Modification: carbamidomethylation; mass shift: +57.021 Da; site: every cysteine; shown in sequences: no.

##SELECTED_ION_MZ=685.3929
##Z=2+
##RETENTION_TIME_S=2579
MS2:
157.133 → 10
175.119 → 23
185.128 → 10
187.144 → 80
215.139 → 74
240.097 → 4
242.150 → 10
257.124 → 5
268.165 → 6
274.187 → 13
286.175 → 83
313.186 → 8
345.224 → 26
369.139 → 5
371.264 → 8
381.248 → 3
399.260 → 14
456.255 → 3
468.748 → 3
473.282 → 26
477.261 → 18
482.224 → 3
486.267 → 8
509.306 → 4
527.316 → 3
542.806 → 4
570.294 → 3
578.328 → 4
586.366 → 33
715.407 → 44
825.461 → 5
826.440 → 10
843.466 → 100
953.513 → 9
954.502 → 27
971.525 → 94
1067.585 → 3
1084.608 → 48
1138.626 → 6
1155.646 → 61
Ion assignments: 157.133 is internal LA-CO | 175.119 is y1 | 185.128 is internal LA | 187.144 is a2 | 215.139 is b2 | 242.150 is internal LQ | 257.124 is internal QQ | 268.165 is b3-H2O | 274.187 is y2 | 286.175 is b3 | 313.186 is internal ALQ | 345.224 is y3 | 371.264 is a4 | 381.248 is b4-H2O | 399.260 is b4 | 456.255 is y4-NH3 | 473.282 is y4 | 486.267 is y8^2 | 509.306 is b5-H2O | 527.316 is b5 | 542.806 is y9^2 | 578.328 is y10^2 | 586.366 is y5 | 715.407 is y6 | 826.440 is y7-NH3 | 843.466 is y7 | 954.502 is y8-NH3 | 971.525 is y8 | 1067.585 is y9-NH3 | 1084.608 is y9 | 1138.626 is y10-NH3 | 1155.646 is y10
Proposed peptides:
* TLALQQQ(+0.98)LQAVR | 0.99
Mods: deamidation on Q7 | Elemental formula: C59H104N18O19 | Calculated mass: 1368.7725 Da | Error: -0.9 ppm | Matched intensity: 95% | Protein: SWI/SNF-related matrix-associated actin-dependent regulator of chromatin subfamily E member 1-related (HMG20B, Q9P0W2) | Position in protein: 245-256 | Protein's organism: Homo sapiens

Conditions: The sample comes from Homo sapiens. Enzyme used for proteolysis: trypsin. These are HCD spectra.